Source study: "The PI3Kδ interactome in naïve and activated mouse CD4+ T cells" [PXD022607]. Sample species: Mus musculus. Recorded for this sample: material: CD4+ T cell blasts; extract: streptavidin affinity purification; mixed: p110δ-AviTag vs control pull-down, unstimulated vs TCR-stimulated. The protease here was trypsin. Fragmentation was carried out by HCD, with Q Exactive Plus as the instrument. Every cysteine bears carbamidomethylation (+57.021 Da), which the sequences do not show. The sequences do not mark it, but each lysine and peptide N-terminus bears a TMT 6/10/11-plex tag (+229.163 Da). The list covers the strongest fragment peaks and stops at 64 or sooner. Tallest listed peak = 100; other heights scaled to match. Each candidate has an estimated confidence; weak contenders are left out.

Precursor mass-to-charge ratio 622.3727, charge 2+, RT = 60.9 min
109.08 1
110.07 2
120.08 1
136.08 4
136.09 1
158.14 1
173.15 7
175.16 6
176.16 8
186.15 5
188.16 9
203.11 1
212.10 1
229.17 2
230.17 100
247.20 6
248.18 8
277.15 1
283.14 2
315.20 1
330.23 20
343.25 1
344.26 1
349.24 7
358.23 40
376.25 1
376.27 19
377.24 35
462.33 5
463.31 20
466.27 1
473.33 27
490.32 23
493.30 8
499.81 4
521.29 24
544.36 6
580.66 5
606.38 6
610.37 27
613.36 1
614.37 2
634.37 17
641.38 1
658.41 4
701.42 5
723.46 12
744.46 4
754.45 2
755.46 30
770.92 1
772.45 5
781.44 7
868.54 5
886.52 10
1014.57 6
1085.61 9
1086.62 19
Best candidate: SFGLFSK
ID confidence: fairly confident
Monoisotopic mass: 1242.7378 Da
Matched intensity: 41%
Bond coverage: 4 of 6
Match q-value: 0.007
Peaks accounted for:
- immonium F, 120.08
- tag ion, 230.17
- y1, 376.27
- y2, 463.31
- a3, 493.30
- b3, 521.29
- a4, 606.38
- y3, 610.37
- parent-H2O^2, 613.36
- b4, 634.37
- y4, 723.46
- b5, 781.44